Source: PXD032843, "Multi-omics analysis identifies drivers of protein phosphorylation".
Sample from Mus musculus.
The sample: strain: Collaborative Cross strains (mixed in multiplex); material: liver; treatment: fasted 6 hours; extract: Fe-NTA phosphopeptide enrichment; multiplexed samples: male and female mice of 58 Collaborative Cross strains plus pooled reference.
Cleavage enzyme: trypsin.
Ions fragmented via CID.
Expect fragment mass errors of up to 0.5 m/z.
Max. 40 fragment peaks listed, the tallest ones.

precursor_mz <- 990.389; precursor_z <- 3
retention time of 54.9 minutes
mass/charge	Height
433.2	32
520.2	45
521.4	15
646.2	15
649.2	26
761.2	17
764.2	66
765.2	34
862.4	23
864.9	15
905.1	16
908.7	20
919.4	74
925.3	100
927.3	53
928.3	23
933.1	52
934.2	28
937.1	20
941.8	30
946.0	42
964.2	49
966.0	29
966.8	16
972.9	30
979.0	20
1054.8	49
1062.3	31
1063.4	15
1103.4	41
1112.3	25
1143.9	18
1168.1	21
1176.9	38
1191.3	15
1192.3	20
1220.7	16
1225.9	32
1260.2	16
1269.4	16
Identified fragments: 433.2 [y2 +GK(+229.16)]; 520.2 [y3 +S]; 649.2 [y4 +E]; 764.2 [y5 +D]; 927.3 [y6 +Y]; 646.2 [b3 +(+229.16)-ETW]; 761.2 [b4 +D]; 862.4 [b5 +T]; 933.1 [b6 +A]; 1062.3 [b7 +E]; 1191.3 [b8 +E]; 1103.4 [b16 2+]; 1225.9 [b18 2+ +DE]; 1269.4 [b19 2+ +S]; 864.9 [b13-H3PO4 2+]; 908.7 [b14-H3PO4 2+]; 972.9 [b15-H3PO4 2+]; 1112.3 [b17-H3PO4 2+]; 1054.8 [y16 2+ or b16-H3PO4 2+]; 521.4 [y3 isotope]; 765.2 [y5 isotope]; 928.3 [y6 isotope]; 934.2 [b6 isotope]; 1063.4 [b7 isotope]
Rank 1: (+229.16)-ETWDTAEEDS(+79.97)GT(+79.97)DSEYDESGK(+229.16) [weak] or (+229.16)-ETWDTAEEDS(+79.97)GTDS(+79.97)EYDESGK(+229.16) [very weak] or (+229.16)-ETWDTAEEDSGT(+79.97)DS(+79.97)EYDESGK(+229.16) [very weak]
The site of the modification is ambiguous.
From protein: Ubiquitin carboxyl-terminal hydrolase 47 (Usp47, Q8BY87); Position in protein: 1005-1025